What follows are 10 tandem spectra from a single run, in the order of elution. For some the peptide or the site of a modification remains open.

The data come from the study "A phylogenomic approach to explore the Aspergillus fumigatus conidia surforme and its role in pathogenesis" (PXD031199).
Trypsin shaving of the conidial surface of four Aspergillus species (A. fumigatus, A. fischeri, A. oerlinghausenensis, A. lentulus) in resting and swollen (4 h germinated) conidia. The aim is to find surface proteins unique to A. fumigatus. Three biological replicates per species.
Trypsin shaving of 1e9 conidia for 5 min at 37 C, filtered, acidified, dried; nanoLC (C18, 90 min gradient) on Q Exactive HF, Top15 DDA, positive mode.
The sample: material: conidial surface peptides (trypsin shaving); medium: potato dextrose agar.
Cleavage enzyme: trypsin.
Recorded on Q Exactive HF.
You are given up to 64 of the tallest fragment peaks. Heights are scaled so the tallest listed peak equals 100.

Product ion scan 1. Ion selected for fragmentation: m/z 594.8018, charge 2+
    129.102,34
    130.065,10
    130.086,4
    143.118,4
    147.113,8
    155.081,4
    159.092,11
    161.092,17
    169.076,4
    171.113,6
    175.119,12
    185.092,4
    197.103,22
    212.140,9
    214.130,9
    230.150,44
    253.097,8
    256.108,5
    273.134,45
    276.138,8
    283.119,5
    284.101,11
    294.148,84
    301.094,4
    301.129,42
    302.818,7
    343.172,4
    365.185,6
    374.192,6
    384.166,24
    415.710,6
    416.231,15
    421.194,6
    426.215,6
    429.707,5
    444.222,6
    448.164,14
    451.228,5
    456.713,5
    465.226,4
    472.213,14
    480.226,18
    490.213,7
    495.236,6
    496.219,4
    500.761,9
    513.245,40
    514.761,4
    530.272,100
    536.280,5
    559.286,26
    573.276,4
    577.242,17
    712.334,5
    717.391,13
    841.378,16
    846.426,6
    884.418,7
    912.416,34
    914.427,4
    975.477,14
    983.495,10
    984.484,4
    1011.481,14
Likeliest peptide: no confident match
Observed mass: 1187.589 Da

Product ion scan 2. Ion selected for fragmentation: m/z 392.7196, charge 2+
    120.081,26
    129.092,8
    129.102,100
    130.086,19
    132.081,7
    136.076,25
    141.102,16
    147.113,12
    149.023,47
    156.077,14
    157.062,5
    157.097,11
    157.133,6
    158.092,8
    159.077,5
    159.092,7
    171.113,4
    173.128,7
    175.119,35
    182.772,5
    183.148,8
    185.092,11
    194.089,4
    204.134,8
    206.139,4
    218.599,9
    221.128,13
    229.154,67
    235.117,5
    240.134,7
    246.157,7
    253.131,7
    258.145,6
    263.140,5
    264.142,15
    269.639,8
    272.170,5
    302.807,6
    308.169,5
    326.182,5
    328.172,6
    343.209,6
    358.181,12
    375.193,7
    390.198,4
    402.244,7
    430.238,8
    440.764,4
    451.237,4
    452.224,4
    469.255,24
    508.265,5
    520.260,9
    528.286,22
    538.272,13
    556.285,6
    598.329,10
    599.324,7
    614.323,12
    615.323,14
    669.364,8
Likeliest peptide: GISPSPAR
Assignment confidence: probable
Chemical formula: C33H57N11O11; Source protein: SNF2 family helicase/ATPase, putative (AFUA_3G08400, Q4WX67); Observed mass: 783.425 Da
Peak labels:
158.092,y1-17
171.113,b2
175.119,y1
240.134,b3-18
246.157,y2
258.145,b3
326.182,y3-17
343.209,y3
430.238,y4
614.323,y6

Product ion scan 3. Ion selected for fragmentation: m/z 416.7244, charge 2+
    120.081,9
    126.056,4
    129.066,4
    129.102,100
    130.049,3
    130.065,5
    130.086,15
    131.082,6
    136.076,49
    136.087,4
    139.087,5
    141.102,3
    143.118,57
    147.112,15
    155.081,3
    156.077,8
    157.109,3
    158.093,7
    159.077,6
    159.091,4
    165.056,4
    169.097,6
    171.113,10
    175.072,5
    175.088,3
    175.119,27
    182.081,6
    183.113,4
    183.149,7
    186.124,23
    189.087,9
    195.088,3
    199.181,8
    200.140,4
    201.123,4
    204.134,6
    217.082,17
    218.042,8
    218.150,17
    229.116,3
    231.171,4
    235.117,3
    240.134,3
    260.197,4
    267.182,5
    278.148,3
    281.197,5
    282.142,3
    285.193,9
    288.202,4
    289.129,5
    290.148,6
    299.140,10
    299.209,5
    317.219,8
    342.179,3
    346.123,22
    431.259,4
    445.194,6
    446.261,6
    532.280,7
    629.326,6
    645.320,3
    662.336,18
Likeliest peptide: unidentified
Observed mass: 831.434 Da

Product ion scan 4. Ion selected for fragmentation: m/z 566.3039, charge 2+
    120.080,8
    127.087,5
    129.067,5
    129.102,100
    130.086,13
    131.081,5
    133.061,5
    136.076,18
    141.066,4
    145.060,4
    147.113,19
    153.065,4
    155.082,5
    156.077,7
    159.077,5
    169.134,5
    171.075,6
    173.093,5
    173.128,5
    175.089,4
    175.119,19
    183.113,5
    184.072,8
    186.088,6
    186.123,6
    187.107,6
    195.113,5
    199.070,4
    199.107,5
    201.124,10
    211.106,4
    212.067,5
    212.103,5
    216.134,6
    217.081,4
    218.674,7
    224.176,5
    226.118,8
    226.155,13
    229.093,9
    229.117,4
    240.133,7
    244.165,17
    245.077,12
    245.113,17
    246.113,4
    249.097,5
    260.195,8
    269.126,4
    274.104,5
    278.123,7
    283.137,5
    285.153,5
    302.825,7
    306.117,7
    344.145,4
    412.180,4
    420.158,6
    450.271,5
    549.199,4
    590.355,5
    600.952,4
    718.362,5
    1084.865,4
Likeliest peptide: unassigned
Observed mass: 1130.593 Da

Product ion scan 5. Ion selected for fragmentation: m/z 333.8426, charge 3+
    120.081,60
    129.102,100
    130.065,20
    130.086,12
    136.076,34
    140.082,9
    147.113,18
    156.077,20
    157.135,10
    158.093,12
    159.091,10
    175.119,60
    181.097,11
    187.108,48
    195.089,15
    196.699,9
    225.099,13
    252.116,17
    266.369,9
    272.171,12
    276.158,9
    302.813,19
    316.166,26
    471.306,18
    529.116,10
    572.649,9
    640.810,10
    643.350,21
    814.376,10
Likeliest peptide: no peptide assigned
Observed mass: 998.506 Da

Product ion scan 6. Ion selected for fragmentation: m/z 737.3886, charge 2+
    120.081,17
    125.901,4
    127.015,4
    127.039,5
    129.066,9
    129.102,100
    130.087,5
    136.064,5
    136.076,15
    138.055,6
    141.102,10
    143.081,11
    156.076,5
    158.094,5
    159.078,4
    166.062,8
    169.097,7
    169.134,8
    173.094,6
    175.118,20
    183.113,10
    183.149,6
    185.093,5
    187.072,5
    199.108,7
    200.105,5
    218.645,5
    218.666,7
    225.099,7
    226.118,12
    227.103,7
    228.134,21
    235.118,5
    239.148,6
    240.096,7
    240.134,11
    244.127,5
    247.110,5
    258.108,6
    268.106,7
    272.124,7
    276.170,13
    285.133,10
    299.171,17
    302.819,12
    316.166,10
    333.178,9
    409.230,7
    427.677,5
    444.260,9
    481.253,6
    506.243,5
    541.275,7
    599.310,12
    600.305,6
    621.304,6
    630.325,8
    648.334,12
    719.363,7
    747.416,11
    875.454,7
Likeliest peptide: unknown
Observed mass: 1472.763 Da

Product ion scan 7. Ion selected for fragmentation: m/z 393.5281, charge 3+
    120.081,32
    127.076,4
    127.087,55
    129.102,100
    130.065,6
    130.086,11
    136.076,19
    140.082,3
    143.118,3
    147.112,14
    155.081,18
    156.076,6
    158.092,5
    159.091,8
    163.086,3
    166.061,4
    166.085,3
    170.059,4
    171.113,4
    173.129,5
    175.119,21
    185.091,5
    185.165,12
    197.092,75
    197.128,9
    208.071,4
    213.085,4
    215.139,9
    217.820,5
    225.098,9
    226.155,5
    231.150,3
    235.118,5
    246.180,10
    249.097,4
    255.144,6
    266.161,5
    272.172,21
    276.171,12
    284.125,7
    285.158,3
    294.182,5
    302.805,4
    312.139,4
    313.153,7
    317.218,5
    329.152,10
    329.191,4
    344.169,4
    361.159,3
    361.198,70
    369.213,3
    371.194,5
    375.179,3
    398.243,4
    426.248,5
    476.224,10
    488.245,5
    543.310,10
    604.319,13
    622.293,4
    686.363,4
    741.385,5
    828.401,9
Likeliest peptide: not identified
Observed mass: 1177.562 Da

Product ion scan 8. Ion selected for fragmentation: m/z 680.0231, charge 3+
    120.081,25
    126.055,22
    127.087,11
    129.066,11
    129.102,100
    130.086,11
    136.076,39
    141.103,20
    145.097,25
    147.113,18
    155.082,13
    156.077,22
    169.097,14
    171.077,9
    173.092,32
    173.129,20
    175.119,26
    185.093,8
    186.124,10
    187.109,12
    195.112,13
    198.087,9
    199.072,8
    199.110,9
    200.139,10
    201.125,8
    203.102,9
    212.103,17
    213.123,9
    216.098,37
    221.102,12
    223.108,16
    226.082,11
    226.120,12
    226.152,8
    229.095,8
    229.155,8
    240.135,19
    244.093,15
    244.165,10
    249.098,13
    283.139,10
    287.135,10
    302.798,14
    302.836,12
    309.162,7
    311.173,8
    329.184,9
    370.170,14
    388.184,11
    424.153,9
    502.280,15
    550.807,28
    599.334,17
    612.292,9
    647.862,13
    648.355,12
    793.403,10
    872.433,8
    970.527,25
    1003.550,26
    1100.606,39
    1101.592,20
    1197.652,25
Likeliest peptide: not identified
Observed mass: 2037.047 Da

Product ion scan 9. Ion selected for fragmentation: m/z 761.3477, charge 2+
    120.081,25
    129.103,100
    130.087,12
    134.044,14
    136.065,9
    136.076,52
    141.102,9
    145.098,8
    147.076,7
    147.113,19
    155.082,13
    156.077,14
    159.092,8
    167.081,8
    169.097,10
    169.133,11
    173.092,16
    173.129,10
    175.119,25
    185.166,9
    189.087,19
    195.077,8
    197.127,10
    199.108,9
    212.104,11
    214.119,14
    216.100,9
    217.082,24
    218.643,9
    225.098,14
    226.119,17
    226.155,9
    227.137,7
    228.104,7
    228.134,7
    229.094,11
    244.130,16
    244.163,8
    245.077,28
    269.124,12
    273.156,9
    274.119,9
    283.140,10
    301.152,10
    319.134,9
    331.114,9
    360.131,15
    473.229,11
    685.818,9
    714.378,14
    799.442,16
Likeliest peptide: no confident match
Observed mass: 1520.681 Da

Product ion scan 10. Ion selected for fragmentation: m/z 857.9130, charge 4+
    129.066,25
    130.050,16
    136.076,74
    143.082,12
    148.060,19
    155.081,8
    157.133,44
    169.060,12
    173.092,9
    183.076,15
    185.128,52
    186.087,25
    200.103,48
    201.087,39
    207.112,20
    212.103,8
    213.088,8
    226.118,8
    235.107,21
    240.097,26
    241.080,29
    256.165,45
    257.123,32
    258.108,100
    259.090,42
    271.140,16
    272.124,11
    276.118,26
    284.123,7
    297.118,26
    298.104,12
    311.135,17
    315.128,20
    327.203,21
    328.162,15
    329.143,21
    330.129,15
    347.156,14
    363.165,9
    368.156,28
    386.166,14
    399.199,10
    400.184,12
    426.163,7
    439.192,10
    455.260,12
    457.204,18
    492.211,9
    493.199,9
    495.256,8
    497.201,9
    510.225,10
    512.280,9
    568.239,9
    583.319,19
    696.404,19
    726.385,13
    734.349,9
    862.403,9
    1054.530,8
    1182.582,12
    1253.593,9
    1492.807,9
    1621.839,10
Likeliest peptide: ALAAQQLAEQQRIAEQQAAEGQEGAGAEAYAQE
Assignment confidence: possible
Alternative assignments: ALAAQQLAEQQRLAEQQAAEGQEGAGAEAYAQE [possible]
The I/L forms fit the peaks equally well.
Observed mass: 3427.623 Da
Peak labels (top candidate):
129.066,int(GA)
130.050,y1-18
136.076,imm(Y)
143.082,int(AA)
148.060,y1
157.133,a2
173.092,int(AE-28)
183.076,int(AE-18)
185.128,b2
186.087,int(GQ)
200.103,int(AQ)
201.087,int(AE)
207.112,int(AY-28)
235.107,int(AY)
256.165,b3
257.123,int(QQ)
258.108,y2-18
259.090,y2-17
271.140,int(AAQ)
272.124,int(AAE)
276.118,y2
297.118,int(EGQ-18)
315.128,int(EGQ)
327.203,b4
328.162,int(AQQ)
329.143,y3-18
330.129,y3-17
347.156,y3
363.165,int(YAQ)
368.156,int(EQQ-18)
386.166,int(EQQ)
399.199,int(AAQQ)
400.184,int(QAAE)
455.260,b5
457.204,int(AEQQ)
492.211,y4-18
583.319,b6
696.404,b7